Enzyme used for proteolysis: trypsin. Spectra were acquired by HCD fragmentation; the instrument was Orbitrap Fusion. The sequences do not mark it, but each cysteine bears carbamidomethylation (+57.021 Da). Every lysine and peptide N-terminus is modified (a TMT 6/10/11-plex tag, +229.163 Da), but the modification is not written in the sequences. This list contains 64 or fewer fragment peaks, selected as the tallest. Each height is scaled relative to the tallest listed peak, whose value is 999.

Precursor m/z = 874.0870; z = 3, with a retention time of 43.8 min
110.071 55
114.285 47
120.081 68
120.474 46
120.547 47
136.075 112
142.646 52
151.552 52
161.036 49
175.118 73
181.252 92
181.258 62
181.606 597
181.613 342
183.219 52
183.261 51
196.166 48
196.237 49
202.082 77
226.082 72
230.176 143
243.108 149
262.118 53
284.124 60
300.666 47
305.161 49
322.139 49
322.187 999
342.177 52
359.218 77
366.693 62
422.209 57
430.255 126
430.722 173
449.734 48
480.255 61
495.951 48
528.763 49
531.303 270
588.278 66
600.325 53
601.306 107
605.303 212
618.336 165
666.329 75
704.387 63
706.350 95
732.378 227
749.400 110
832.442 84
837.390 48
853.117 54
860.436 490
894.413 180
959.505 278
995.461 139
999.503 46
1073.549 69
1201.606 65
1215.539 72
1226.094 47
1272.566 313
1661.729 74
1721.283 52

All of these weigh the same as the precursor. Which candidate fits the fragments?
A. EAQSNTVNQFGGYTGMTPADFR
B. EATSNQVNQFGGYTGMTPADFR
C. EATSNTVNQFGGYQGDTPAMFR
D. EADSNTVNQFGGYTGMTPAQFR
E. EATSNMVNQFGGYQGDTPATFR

B, i.e. EATSNQVNQFGGYTGMTPADFR. Matched fragment ions of the b and y series: 16 for A, 19 for B, 9 for C, 5 for D and 7 for E.

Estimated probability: 99%
What each peak is: 322.19 = y2, 860.44 = b6, 1272.57 = y12, 959.51 = b7, 531.30 = b3, 732.38 = b5, 605.30 = y5, 894.41 = y8, 618.34 = b4, 243.11 = NQ internal, 995.46 = y9, 430.26 = b2, 136.08 = imm Y, 706.35 = y6, 202.08 = SN internal, 359.22 = b1, 1661.73 = y15, 175.12 = y1, 1215.54 = y11, 1073.55 = b8, 120.08 = imm F, 588.28 = y5-NH3, 1201.61 = b9, 284.12 = PAD internal, 262.12 = FGG internal, 600.33 = b4-H2O, 342.18 = NQV internal, 322.14 = GYT internal, 305.16 = y2-NH3, 837.39 = y7